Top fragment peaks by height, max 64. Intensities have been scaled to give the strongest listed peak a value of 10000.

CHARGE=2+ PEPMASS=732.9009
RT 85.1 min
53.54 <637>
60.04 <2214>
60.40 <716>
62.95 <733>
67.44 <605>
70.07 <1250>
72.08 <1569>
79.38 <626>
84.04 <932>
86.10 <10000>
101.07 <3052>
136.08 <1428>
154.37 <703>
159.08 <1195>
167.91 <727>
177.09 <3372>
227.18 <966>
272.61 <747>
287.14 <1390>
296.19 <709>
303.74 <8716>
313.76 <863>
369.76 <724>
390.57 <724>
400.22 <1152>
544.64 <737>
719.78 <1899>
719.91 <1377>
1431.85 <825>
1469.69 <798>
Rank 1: SAQLLLAYLDSLSA, 0.90
PTMs: none; Elemental formula: C66H109N15O22; Calculated monoisotopic mass: 1463.7872 Da; Error: +0.1 ppm; Backbone bonds with an ion: 4 of 13; Precursor neutral mass: 1463.787 Da
What each peak is: 177.09 is y(2)+, 159.08 is b(2)+, 287.14 is b(3)+, 400.22 is b(4)+, 60.04 is a(1)+, 227.18 is int(LL), 84.04 is imm(Q-NH3), 86.10 is imm(L/I), 101.07 is imm(Q), 136.08 is imm(Y)

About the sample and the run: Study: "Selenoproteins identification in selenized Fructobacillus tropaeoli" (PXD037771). The sample was sourced from Fructobacillus tropaeoli. The digestion used trypsin. Instrument = Q Exactive HF; fragmentation = HCD.